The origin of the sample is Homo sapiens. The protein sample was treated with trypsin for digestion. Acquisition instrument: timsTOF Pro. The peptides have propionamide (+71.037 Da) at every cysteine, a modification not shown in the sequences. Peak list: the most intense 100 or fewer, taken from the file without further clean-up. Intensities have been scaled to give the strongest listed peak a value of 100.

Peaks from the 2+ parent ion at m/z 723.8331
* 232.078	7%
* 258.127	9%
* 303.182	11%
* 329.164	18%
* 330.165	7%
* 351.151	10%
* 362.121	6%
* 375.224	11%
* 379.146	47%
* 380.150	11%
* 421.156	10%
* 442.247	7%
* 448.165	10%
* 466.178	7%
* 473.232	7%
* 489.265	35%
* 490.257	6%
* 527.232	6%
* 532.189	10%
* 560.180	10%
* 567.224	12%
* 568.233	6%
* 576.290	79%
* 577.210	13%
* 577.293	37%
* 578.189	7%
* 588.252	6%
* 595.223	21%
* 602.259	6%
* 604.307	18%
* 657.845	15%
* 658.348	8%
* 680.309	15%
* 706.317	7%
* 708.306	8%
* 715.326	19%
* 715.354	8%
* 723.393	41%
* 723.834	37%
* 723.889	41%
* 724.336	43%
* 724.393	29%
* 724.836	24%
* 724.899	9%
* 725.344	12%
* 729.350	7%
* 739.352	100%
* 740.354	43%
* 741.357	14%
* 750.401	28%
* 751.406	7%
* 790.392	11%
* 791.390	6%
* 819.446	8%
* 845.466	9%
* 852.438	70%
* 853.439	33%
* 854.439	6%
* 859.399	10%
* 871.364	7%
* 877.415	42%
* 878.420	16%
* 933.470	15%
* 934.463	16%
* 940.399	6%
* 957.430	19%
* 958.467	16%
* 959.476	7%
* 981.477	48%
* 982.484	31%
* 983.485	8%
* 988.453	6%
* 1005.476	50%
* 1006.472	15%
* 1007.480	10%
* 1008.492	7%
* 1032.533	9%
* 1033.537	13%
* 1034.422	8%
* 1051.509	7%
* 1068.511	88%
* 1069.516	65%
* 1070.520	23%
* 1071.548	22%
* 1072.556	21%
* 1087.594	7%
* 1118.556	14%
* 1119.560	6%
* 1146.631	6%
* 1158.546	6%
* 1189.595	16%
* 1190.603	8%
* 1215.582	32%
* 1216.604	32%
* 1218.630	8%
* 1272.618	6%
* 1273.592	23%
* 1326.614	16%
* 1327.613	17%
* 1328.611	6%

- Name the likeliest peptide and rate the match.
    CGFSELYSWQR | almost certain

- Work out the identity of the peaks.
  232.078: b2, 303.182: y2, 330.165: int. SEL, 351.151: a3, 379.146: b3, 380.150: b3 isotope, 448.165: b4-H2O, 466.178: b4, 489.265: y3, 567.224: a5, 576.290: y4, 577.210: b5-H2O, 577.293: y4 isotope, 595.223: b5, 680.309: a6, 708.306: b6, 715.326: precursor-NH3++, 723.834: precursor++, 724.336: precursor++ isotope, 724.836: precursor++ 2nd isotope, 725.344: precursor++ 3rd isotope, 739.352: y5, 740.354: y5 isotope, 741.357: y5 2nd isotope, 852.438: y6, 853.439: y6 isotope, 854.439: y6 2nd isotope, 871.364: b7, 940.399: b8-H2O, 981.477: y7, 982.484: y7 isotope, 983.485: y7 2nd isotope, 1068.511: y8, 1069.516: y8 isotope, 1070.520: y8 2nd isotope, 1215.582: y9, 1272.618: y10

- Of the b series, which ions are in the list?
  b2, b3, b4, b5, b6 and b7.

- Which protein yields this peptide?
  Isoleucine--tRNA ligase, mitochondrial (IARS2, Q9NSE4), residues 91 to 101.